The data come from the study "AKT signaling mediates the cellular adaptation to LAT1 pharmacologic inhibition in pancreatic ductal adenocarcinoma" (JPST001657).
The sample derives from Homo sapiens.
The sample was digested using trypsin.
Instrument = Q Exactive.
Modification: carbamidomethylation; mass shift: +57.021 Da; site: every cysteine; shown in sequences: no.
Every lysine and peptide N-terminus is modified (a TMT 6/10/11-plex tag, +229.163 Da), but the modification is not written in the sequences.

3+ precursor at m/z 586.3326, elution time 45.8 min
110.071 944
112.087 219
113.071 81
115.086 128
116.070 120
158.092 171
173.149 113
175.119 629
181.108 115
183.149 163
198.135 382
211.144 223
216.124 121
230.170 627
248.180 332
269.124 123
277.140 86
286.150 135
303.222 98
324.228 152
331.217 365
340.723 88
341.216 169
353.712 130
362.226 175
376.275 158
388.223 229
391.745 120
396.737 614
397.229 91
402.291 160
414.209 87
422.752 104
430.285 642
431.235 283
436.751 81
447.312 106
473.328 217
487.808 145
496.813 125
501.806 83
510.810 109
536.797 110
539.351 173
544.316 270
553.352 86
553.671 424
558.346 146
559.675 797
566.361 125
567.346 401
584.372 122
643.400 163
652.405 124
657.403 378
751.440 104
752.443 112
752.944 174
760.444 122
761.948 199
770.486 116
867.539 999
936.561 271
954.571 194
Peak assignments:
175.119  y1 +R
431.235  y4 +GAQ
216.124  y4^2
544.316  y5 +L
657.403  y6 +L
770.486  y7 +L
867.539  y8 +P
331.217  b1 +T
430.285  b2 +V
567.346  b3 +H
362.226  b4^2 +R
158.092  y1-17
286.150  y2-17
414.209  y4-17
936.561  y9-98
353.712  b4-17^2
396.737  b5-98^2
501.806  b7-98^2
558.346  b8-98^2
643.400  b10-98^2
303.222  a1
402.291  a2
539.351  a3
553.671  precursor-98^3
183.149  int PL-28
211.144  int PL
324.228  int PLL
110.071  immonium H
112.087  immonium R-17
230.170  tag ion
Interpretation: TVHRS(ph)PLLLGAQR (secure, 99%)
Modifications: phosphorylation on S5
Monoisotopic mass: 1755.9712 Da
Explained intensity: 63%
Protein match: Rho guanine nucleotide exchange factor 26 (ARHGEF26, Q96DR7)
Protein's organism: Homo sapiens